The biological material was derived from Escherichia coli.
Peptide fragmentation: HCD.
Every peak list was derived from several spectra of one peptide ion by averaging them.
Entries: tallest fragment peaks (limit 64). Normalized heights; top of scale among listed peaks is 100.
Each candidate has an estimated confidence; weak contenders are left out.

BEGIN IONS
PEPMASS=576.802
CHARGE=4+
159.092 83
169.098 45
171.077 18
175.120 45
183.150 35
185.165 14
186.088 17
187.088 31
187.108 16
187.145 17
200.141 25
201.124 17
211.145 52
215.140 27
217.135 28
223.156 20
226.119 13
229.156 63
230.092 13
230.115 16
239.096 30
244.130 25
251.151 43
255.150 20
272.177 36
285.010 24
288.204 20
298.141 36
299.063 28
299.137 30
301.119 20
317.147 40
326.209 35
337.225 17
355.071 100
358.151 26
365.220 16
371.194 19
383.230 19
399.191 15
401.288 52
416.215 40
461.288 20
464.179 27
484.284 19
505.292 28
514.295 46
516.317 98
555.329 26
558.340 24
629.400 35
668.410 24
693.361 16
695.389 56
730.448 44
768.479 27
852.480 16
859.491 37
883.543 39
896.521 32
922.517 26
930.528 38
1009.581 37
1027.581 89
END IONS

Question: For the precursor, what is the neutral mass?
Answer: 2303.179 Da; that is (m/z − 1.00728) times 4.

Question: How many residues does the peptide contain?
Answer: 20 residues in total.

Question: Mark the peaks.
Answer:
516.317 y4+
1027.581 y9+
159.092 imm. W
401.288 y3+
514.295 y9++
175.120 y1+
730.448 y6+
416.215 b4+
317.147 b3+
930.528 y8+
859.491 y7+
298.141 internal PAE
629.400 y5+
299.137 b3-H2O+
505.292 y9-H2O++
464.179 internal YGQD
301.119 internal GQD
288.204 y2+
171.077 b2-H2O+
399.191 b4-NH3+

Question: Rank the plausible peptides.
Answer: STQVYGQDVWLPAETLDLIR
Probability correct: 0.99
Runners-up: -

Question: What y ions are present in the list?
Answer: y1, y2, y3, y4, y5, y6, y7, y8 and y9.

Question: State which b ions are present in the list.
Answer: b3 and b4.

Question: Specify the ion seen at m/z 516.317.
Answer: At m/z 516.317 the ion is y4+, which denotes the last 4 residues (DLIR), charge 1+.

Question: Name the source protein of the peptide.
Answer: Isocitrate dehydrogenase [NADP] (icd, P08200), residues 74 to 93.